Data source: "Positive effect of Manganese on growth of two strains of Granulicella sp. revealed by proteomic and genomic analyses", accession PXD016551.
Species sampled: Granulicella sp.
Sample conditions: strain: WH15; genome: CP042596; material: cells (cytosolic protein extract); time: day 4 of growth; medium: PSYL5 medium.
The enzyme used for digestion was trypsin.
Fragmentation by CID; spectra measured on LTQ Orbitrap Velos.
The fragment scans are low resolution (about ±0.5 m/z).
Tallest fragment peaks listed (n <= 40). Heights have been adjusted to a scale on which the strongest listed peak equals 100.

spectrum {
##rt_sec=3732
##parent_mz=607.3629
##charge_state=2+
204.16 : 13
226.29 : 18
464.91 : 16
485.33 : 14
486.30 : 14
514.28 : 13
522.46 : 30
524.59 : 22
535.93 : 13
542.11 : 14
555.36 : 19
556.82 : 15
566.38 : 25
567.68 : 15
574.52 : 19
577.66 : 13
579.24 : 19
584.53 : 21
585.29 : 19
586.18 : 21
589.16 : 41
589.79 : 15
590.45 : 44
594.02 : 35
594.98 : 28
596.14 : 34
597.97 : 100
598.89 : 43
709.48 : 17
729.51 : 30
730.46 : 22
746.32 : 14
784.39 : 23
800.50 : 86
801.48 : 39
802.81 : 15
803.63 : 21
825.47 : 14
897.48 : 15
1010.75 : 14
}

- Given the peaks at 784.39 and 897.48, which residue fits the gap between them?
  Gap 113.09: leucine or isoleucine (L/I), residue mass 113.08.

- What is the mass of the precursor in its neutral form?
  1212.711 Da, which is the difference m/z − 1.00728 multiplied by 2.

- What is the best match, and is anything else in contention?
  - GIDKAVEAIIGK (99%)

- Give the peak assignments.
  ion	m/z
y2	204.16
y7	729.51
y8	800.50
y9(2+)	464.91
y10(2+)	522.46
b5	485.33
b6	584.53
b8	784.39
b9	897.48
b10	1010.75
b6-H2O	566.38
parent-H2O(2+)	597.97
y8 M+1	801.48

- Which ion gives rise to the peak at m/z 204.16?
  For m/z 204.16, the assignment is y2: the last 2 residues (GK), charge 1+.

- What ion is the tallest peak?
  The peak at m/z 597.97 is the ion parent-H2O(2+), which here means the whole peptide after loss of water.